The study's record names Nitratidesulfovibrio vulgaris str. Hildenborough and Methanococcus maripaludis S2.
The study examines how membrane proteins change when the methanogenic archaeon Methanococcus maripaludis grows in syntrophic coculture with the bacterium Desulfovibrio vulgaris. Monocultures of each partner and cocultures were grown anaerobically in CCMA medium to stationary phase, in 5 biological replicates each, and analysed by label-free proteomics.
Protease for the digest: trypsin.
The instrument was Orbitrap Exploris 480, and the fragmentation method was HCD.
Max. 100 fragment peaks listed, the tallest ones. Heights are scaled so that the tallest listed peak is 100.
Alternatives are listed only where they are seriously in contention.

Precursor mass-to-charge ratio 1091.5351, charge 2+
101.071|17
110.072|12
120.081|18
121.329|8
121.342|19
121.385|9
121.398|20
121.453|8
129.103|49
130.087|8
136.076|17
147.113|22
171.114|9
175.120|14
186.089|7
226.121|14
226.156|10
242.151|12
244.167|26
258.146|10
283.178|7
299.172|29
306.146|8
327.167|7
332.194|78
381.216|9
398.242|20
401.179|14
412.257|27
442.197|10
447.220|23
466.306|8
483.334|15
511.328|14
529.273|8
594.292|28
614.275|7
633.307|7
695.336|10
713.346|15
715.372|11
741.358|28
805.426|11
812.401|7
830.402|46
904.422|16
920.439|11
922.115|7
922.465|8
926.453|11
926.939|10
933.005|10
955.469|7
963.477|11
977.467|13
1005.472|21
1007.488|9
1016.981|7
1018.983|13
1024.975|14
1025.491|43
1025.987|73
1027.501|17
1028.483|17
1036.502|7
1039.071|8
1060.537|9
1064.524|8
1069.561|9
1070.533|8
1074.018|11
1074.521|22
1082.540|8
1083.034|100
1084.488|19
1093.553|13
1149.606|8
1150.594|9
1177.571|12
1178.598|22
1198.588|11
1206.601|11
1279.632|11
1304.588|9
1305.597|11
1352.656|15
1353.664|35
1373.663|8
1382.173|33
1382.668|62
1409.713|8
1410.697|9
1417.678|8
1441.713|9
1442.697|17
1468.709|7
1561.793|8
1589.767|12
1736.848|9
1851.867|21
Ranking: {"ERDKSVDFSITYFFDGQK": "high"}
Mods: none; Molecular formula: C99H144N24O32; Monoisotopic mass: 2181.0378 Da; Share of listed intensity explained: 28%
Peak identities: y_1 (147.113), y_3 (332.194), y_4 (447.220), y_5 (594.292), y_6 (741.358), y_7 (904.422), y_8 (1005.472), y_11 (1352.656), b_3 (401.179), b_4 (529.273), b_6 (715.372), b_7 (830.402), b_8 (977.467), b_12 (1441.713), y_1-H2O (129.103), y_1-NH3 (130.087), y_2-NH3 (258.146), b_7-H2O (812.401), Q immonium (101.071), F immonium (120.081), Y immonium (136.076)